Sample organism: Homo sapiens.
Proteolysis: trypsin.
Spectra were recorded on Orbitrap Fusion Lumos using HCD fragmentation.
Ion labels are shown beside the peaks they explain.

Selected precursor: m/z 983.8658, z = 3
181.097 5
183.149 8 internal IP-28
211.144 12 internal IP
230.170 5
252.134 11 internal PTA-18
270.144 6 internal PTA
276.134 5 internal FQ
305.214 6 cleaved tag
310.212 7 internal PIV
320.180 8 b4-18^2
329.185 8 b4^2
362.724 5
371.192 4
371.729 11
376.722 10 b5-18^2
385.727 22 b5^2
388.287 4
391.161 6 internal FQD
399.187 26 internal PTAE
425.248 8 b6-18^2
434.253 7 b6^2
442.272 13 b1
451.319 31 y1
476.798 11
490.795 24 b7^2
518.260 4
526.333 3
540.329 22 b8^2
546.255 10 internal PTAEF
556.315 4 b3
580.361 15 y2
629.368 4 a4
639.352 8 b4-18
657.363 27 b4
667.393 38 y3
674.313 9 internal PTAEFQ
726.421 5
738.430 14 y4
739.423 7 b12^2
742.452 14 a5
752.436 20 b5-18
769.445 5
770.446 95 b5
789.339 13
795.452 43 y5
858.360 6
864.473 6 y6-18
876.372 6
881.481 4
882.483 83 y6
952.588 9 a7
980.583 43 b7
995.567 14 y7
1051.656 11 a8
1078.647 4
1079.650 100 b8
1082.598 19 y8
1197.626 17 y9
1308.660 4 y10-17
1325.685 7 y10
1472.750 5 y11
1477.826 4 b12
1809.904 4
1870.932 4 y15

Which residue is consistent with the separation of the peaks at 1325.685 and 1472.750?
Observed difference: 147.065. Matching residue: phenylalanine (F). Residue mass: 147.068.

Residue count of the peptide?
A total of 23 residues.

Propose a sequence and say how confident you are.
(tmtpro)-HGGTIPIVPTAEFQDSISGASEK(tmtpro)
How sure: firm
Other contenders: none in contention

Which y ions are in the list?
y1, y2, y3, y4, y5, y6, y7, y8, y9, y10, y11 and y15.